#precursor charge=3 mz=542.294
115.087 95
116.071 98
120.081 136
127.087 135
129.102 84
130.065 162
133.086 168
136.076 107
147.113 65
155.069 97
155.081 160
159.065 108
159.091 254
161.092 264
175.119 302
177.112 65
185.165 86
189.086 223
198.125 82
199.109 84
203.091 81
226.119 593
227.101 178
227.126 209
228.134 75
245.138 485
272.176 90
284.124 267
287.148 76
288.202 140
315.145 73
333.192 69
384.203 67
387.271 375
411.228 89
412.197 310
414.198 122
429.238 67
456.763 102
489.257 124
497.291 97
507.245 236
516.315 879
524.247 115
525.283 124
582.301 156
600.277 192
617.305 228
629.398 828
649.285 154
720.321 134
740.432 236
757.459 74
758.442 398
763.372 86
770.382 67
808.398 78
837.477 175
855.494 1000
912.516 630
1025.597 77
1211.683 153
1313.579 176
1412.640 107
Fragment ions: y1 +R at 175.12, y2 +I at 288.20, y3 +V at 387.27, y4 +E at 516.32, y5 +I at 629.40, y6 +Q(deam) at 758.44, y7 +P at 855.49, y8 +G at 912.52, y8 2+ at 456.76, y9 +L at 1025.60, y10 +W at 1211.68, b2 +TS at 189.09, b4 +PQ at 414.20, b5 +W at 600.28, b7 +LG at 770.38, y6-H2O at 740.43, y7-H2O at 837.48, a2 at 161.09, internal-GP-CO at 127.09, internal-GP at 155.08, internal-PQ-CO at 198.13, internal-PQ(deam)-CO at 199.11, internal-PQ at 226.12, internal-PQ(deam) at 227.10, internal-GPQ(deam) at 284.12, internal-QW-CO at 287.15, internal-QW at 315.15, internal-PQW at 412.20, internal-PQWL at 525.28, internal-PQWLG at 582.30, imm W at 159.09
Peptide call: TSPQWLGPQ(deam)IEVIR
Conf.: 0.98
PTMs: deamidation on Q9 | Molecular formula: C74H117N19O22 | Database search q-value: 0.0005 | Stretches of unproven order: T1-S2, P3-Q4

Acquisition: The material is from Arabidopsis thaliana. Experimental condition: strain: Col-0; material: root; treatment: biotin 150 µM, 1 h; extract: streptavidin pull-down of biotinylated proteins. The proteins were cleaved with trypsin. Note that the instrument was Q Exactive HF. Processing: isotope clusters collapsed and converted to charge 1; other peaks left as measured.